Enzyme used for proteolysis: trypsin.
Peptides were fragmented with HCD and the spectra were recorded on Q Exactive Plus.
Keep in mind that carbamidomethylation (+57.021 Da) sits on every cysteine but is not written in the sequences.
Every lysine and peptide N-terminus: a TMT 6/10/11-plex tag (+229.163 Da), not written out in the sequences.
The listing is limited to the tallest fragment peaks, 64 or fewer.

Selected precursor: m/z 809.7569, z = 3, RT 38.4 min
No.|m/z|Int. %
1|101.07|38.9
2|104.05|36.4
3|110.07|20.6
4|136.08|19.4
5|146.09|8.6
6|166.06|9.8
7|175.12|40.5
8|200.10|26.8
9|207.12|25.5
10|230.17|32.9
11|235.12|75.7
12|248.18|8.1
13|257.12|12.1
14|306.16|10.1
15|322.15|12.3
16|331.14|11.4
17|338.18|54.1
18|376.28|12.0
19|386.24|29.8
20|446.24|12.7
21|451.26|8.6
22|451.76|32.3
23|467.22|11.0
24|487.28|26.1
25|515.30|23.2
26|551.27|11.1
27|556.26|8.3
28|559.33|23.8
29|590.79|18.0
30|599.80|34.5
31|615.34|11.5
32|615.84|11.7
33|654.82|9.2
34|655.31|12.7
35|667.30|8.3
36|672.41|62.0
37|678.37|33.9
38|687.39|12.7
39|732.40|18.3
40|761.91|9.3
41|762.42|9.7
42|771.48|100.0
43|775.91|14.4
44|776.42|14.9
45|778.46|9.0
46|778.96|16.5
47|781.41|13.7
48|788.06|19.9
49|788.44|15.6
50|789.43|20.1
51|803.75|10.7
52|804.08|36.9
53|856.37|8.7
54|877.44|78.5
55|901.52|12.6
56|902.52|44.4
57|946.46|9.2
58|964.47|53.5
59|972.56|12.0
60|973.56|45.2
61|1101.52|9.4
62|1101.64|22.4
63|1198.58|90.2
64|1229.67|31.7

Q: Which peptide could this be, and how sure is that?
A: SELIVMAQQPHSPIAEEYR
ID confidence: secure

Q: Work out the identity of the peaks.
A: 101.07 -> imm Q | 104.05 -> imm M | 110.07 -> imm H | 136.08 -> imm Y | 175.12 -> y1 | 200.10 -> internal AQ | 207.12 -> internal PH-CO | 230.17 -> tag ion | 235.12 -> internal PH | 257.12 -> internal QQ | 322.15 -> internal PHS | 331.14 -> internal MAQ | 338.18 -> y2 | 446.24 -> b2 | 467.22 -> y3 | 551.27 -> y9 2+ | 559.33 -> b3 | 590.79 -> y10-H2O 2+ | 599.80 -> y10 2+ | 654.82 -> y11-H2O 2+ | 655.31 -> y11-NH3 2+ | 667.30 -> y5 | 672.41 -> b4 | 732.40 -> b11 2+ | 771.48 -> b5 | 775.91 -> b12 2+ | 776.42 -> b12 2+ iso1 | 803.75 -> prec-H2O 3+ | 804.08 -> prec-NH3 3+ | 877.44 -> y7 | 902.52 -> b6 | 946.46 -> y8-H2O | 964.47 -> y8 | 973.56 -> b7 | 1101.52 -> y9 | 1198.58 -> y10 | 1229.67 -> b9
Probably co-isolated: QITDTIAQEYINHSM[Oxidation]EMR (3+, m/z 809.06): 306.16 -> y2 | 687.39 -> b4 | 788.44 -> b5 | 901.52 -> b6 | 972.56 -> b7